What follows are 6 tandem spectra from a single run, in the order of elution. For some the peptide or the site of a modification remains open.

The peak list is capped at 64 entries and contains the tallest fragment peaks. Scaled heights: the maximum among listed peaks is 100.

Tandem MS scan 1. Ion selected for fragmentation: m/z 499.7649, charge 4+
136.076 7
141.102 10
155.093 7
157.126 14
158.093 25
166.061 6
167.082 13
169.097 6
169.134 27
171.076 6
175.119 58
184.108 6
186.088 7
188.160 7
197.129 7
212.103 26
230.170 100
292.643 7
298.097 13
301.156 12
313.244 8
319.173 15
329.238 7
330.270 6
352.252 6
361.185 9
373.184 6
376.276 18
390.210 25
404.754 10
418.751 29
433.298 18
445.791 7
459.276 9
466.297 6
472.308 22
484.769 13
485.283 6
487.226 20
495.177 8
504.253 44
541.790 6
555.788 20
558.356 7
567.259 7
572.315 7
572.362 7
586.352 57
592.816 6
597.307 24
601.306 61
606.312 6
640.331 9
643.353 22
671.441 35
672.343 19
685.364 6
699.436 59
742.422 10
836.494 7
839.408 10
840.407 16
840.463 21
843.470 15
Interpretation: K[+229.1629]NNIHC[+57.0215]NTIAPNAGSR
ID confidence: fairly confident
Other candidates: [+229.1629]-KNNIHC[+57.0215]NTIAPNAGSR, doubtful
Measured neutral mass: 1995.030 Da
Peak identities (best match): 230.170: intact tag, 601.306: y6, 699.436: b4, 175.119: y1, 586.352: b3, 504.253: y5, 671.441: a4, 418.751: b5^2, 212.103: internal-PN, 390.210: y4, 158.093: y1-NH3, 597.307: b8-H2O^2, 472.308: b2, 487.226: y5-NH3, 555.788: b7^2, 672.343: y7, 319.173: y3, 298.097: internal-HC[+57.0215], 301.156: y6^2, 141.102: internal-AP-CO, 292.643: y6-NH3^2, 558.356: a3, 836.494: b5, 186.088: internal-NA, 169.097: internal-AP, 373.184: y4-NH3, 330.270: a1, 606.312: b8^2, 184.108: internal-PN-CO

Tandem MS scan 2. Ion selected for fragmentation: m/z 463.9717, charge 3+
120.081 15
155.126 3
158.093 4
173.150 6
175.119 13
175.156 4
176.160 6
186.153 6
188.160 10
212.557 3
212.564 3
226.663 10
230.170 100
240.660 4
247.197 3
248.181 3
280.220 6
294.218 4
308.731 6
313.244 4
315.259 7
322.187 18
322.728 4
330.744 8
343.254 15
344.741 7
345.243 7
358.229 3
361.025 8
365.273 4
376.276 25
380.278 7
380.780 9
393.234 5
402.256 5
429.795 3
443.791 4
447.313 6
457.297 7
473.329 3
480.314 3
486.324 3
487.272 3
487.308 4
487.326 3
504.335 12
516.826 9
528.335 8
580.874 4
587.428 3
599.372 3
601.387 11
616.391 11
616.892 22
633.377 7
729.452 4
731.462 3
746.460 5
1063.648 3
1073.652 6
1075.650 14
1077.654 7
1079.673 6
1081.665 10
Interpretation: no reliable match
Measured neutral mass: 1388.893 Da

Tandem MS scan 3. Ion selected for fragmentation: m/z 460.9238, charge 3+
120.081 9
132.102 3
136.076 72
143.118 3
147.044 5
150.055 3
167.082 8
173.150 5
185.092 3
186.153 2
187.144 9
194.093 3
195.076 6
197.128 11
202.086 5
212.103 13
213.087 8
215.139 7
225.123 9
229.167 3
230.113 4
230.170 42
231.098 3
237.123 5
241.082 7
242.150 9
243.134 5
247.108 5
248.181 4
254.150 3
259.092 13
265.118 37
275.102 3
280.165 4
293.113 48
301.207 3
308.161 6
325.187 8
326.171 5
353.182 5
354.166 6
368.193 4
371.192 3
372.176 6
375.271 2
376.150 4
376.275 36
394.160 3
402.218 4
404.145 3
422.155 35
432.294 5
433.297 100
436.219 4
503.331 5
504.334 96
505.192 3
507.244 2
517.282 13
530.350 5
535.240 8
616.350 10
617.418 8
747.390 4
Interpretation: YEELQTLAGK[+229.1629]
ID confidence: confident
Measured neutral mass: 1379.750 Da
Peak identities: 433.297: y2, 504.334: y3, 136.076: imm(Y), 293.113: b2, 230.170: intact tag, 265.118: a2, 376.275: y1, 422.155: b3, 212.103: internal-QT-H2O, 259.092: internal-EE, 197.128: internal-TL-H2O, 187.144: internal-TL-CO, 242.150: internal-LQ, 225.123: internal-EL-H2O, 535.240: b4, 617.418: y4, 241.082: internal-EE-H2O, 215.139: internal-TL, 372.176: internal-EEL, 354.166: internal-EEL-H2O, 353.182: internal-ELQ-H2O, 243.134: internal-EL, 230.113: internal-QT, 231.098: internal-EE-CO, 404.145: b3-H2O, 394.160: a3, 275.102: b2-H2O, 371.192: internal-ELQ, 507.244: a4

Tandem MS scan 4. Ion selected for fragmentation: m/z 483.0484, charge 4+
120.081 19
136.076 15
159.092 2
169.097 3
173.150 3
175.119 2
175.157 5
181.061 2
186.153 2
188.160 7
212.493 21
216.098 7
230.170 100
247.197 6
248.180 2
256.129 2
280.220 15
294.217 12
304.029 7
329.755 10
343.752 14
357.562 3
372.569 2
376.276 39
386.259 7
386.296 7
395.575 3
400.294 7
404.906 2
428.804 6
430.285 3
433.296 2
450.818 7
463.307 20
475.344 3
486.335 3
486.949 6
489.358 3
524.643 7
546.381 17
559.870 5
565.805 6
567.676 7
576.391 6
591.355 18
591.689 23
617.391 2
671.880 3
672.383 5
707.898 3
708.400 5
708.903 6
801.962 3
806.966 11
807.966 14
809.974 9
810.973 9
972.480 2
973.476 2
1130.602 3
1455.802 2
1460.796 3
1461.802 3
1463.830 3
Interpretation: [+229.1629]-K[+229.1629]VITAFNEGLK[+229.1629], carrying a sodium ion in place of a proton (+21.982 Da) at an undetermined site
ID confidence: fairly confident
Measured neutral mass: 1928.164 Da
Peak identities: 230.170: intact tag, 376.276: y1, 120.081: imm(F), 546.381: y3, 343.752: b2^2, 294.217: b1^2, 450.818: b4^2, 400.294: b3^2, 565.805: y8^2, 559.870: b6^2, 672.383: y10^2+i, 671.880: y10^2, 489.358: y2, 1130.602: y8, 486.335: b5^2

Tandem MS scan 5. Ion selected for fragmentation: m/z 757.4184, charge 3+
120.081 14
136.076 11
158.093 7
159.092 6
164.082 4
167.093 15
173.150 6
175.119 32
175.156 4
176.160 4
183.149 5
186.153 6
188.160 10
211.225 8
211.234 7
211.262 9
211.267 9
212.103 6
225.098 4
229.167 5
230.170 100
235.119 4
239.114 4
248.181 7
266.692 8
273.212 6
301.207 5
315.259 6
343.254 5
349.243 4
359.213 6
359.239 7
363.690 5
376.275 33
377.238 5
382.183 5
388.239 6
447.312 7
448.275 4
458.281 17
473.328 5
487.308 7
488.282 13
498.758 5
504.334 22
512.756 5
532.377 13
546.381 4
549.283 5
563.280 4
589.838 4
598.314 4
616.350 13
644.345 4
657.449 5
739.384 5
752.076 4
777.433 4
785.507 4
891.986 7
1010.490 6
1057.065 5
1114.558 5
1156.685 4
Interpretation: [+229.1629]-FATVEVTDK[+229.1629]PVDEALR + a sodium ion in place of a proton (+21.982 Da) (site open)
ID confidence: tentative
Measured neutral mass: 2269.233 Da
Peak identities: 230.170: intact tag, 175.119: y1, 120.081: imm(F), 488.282: y4, 158.093: y1-NH3, 359.239: y3, 891.986: b12^2, 377.238: b1, 1114.558: b8, 1156.685: y8, 448.275: b2, 777.433: b5, 349.243: a1

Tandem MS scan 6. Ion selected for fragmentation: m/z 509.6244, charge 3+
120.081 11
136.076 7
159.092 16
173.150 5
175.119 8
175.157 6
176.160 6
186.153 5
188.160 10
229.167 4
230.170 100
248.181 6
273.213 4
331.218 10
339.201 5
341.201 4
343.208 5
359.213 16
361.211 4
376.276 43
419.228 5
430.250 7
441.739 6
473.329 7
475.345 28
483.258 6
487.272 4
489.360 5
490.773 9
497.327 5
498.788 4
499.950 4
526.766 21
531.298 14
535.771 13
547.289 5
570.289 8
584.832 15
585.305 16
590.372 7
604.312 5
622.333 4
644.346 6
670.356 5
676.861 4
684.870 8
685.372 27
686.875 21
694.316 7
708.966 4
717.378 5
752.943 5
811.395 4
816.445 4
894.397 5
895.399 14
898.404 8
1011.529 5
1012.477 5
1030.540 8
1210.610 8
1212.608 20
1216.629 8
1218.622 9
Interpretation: [+229.1629]-EATWVVDVK[+229.1629], carrying a sodium ion in place of a proton (+21.982 Da) at an undetermined site
ID confidence: fairly confident
Measured neutral mass: 1525.851 Da
Peak identities: 230.170: intact tag, 376.276: y1, 475.345: y2, 359.213: b1, 159.092: imm(W), 584.832: y8^2, 531.298: b3, 331.218: a1, 430.250: b2, 717.378: b4, 816.445: b5, 498.788: y6^2

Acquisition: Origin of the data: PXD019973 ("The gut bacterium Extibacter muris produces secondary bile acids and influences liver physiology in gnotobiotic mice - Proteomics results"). The sample comes from Mus musculus. The sample: material: liver. Enzyme: trypsin. The mass spectrometer used for acquisition was Q Exactive HF.